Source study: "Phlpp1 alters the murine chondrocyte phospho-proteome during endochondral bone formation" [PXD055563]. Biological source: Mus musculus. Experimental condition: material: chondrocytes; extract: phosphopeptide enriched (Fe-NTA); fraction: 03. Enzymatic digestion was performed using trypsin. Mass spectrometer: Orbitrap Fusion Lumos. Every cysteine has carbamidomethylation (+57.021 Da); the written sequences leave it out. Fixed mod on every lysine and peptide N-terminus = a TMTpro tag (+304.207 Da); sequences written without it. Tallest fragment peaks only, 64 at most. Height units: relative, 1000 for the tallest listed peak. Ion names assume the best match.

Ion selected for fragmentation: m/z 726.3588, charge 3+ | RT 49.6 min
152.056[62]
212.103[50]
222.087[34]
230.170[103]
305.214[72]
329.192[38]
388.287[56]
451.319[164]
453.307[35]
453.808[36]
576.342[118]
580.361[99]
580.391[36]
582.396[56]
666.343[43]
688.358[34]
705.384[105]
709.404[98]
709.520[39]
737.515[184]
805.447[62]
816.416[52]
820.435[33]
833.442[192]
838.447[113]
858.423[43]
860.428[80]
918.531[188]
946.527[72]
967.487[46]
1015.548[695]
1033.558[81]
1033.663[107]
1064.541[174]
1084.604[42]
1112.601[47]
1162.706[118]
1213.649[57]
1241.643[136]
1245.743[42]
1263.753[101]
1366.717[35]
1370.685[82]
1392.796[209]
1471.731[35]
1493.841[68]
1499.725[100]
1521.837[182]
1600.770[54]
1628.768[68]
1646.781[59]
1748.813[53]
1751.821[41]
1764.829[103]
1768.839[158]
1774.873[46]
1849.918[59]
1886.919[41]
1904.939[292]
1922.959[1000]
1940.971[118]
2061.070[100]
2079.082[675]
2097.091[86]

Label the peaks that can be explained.
451.319: y1 +K | 580.361: y2 +E | 709.404: y3 +E | 838.447: y4 +E | 967.487: y5 +E | 1064.541: y6 +P | 576.342: b2 +RD | 705.384: b3 +E | 833.442: b4 +Q | 946.527: b5 +L | 820.435: y4-18 | 688.358: b3-17 | 816.416: b4-17 | 1015.548: b6-98 | 1112.601: b7-98 | 1241.643: b8-98 | 1370.685: b9-98 | 1499.725: b10-98 | 1628.768: b11-98 | 805.447: a4 | 918.531: a5 | 305.214: tag ion

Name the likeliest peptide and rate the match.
{"RDEQLS(+79.97)PEEEEK": "99%"}

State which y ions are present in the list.
y1, y2, y3, y4, y5 and y6.

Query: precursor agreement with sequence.
The theoretical value, m/z 726.3588, yields a relative error of 0.0 ppm.